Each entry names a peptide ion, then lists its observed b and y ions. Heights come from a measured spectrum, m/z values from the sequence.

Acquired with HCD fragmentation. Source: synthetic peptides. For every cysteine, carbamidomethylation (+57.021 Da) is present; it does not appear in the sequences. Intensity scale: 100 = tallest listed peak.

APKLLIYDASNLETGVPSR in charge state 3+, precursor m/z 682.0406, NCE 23
175.119 6 y1
180.106 2 y3(2+)
262.151 2 y2
308.674 7 y6(2+)
359.204 100 y3
373.196 3 y7(2+)
410.276 4 b4
429.738 4 y8(2+)
457.771 4 b8(2+)
458.272 16 y4
486.759 4 y9(2+)
493.289 3 b9(2+)
515.294 60 y5
523.360 11 b5
530.275 3 y10(2+)
536.805 4 b10(2+)
593.827 20 b11(2+)
616.341 95 y6
650.369 30 b12(2+)
704.839 4 y13(2+)
714.890 21 b13(2+)
745.384 89 y7
765.414 12 b14(2+)
793.925 6 b15(2+)
799.508 9 b7
817.923 3 y15(2+)
843.459 16 b16(2+)
858.468 20 y8
914.535 9 b8
935.501 3 b18(2+)
972.511 10 y9
985.572 7 b9
1059.543 10 y10
1072.604 7 b10
1130.580 5 y11
1186.647 13 b11
1245.607 3 y12
1299.731 3 b12
1428.773 3 b13

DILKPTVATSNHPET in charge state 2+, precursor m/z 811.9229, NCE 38
229.118 100 b2
249.108 4 y2
342.202 9 b3
346.161 51 y3
483.220 26 y4
567.350 5 b5
577.278 3 y11(2+)
597.263 7 y5
641.325 3 y12(2+)
684.295 8 y6
785.342 10 y7
856.380 13 y8
955.448 6 y9
1056.496 6 y10
1140.626 2 b11
1153.548 43 y11
1281.643 3 y12

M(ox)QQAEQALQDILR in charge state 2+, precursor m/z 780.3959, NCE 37
175.119 68 y1
276.101 88 b2
288.203 30 y2
401.287 100 y3
404.160 63 b3
475.197 15 b4
516.314 35 y4
604.240 5 b5
644.373 37 y5
732.298 1 b6
757.457 43 y6
803.335 2 b7
828.494 56 y7
956.552 46 y8
1085.595 49 y9
1156.632 70 y10
1284.691 28 y11
1412.749 2 y12

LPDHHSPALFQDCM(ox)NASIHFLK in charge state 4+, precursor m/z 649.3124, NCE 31
147.113 42 y1
211.144 11 b2
260.197 27 y2
407.265 49 y3
428.209 100 b8(2+)
484.751 66 b9(2+)
544.324 64 y4
558.285 29 b10(2+)
600.289 13 b5
618.797 15 y10(2+)
622.315 28 b11(2+)
636.643 14 y16(3+)
657.408 23 y5
676.310 29 y11(2+)
679.828 48 b12(2+)
687.321 31 b6
740.340 34 y12(2+)
744.440 76 y6
759.843 12 b13(2+)
813.874 36 y13(2+)
815.477 41 y7
855.411 55 b8
929.520 54 y8
954.461 25 y16(2+)
968.495 36 b9
1076.556 12 y9
1236.586 10 y10
1351.613 11 y11

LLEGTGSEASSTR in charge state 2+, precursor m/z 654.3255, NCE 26
175.119 4 y1
227.175 100 b2
276.167 4 y2
356.218 25 b3
363.199 11 y3
413.239 6 b4
448.209 4 y9(2+)
450.231 22 y4
476.720 3 y10(2+)
514.287 8 b5
521.268 27 y5
541.241 40 y11(2+)
571.309 3 b6
597.784 23 y12(2+)
650.310 20 y6
658.341 1 b7
737.342 21 y7
787.383 2 b8
794.364 63 y8
858.420 2 b9
895.412 22 y9
952.433 75 y10
1081.476 89 y11
1194.560 4 y12

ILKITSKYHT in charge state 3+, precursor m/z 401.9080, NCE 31
120.066 42 y1
227.175 11 b2
257.124 73 y2
355.270 35 b3
420.188 34 y3
425.227 8 y7(2+)
489.274 52 y8(2+)
545.816 23 y9(2+)
548.283 13 y4
635.315 51 y5
736.362 100 y6
849.446 98 y7

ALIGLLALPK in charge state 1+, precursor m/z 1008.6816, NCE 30
147.113 3 y1
185.128 2 b2
244.166 25 y2
298.213 8 b3
355.234 45 b4
357.250 17 y3
428.287 15 y4
468.318 57 b5
541.371 9 y5
581.402 38 b6
652.439 100 b7
711.476 6 y7
765.523 17 b8
824.560 5 y8

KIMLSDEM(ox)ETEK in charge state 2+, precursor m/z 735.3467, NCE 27
147.113 11 y1
242.186 23 b2
276.155 5 y2
373.227 14 b3
377.203 11 y3
486.311 19 b4
506.246 4 y4
549.237 2 y9(2+)
573.343 4 b5
614.757 5 y10(2+)
653.281 8 y5
671.299 4 y11(2+)
688.370 13 b6
782.324 15 y6
817.412 4 b7
897.351 16 y7
964.448 2 b8
984.383 64 y8
1093.490 5 b9
1097.467 42 y9
1194.538 5 b10
1228.507 100 y10
1323.581 10 b11
1341.591 32 y11

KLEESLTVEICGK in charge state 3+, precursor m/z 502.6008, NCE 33
147.113 32 y1
204.134 25 y2
242.186 5 b2
364.165 77 y3
477.249 54 y4
500.271 11 b4
587.304 38 b5
606.292 100 y5
700.388 34 b6
705.360 53 y6
801.435 20 b7
806.408 25 y7
900.504 4 b8

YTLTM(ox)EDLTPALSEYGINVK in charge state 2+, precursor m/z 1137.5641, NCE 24
147.113 2 y1
246.181 2 y2
265.118 2 b2
360.224 11 y3
473.308 2 y4
479.250 4 b4
530.330 10 y5
626.285 3 b5
693.393 7 y6
755.328 4 b6
822.436 4 y7
870.355 9 b7
898.443 2 y16(2+)
909.468 17 y8
948.967 5 y17(2+)
983.439 10 b8
1005.509 3 y18(2+)
1022.552 7 y9
1084.487 19 b9
1093.589 2 y10
1190.642 100 y11
1252.577 2 b11
1291.689 30 y12
1365.661 3 b12
1404.773 8 y13
1519.800 9 y14
1581.735 1 b14
1648.843 7 y15
1795.878 3 y16
1896.926 2 y17
1914.904 1 b17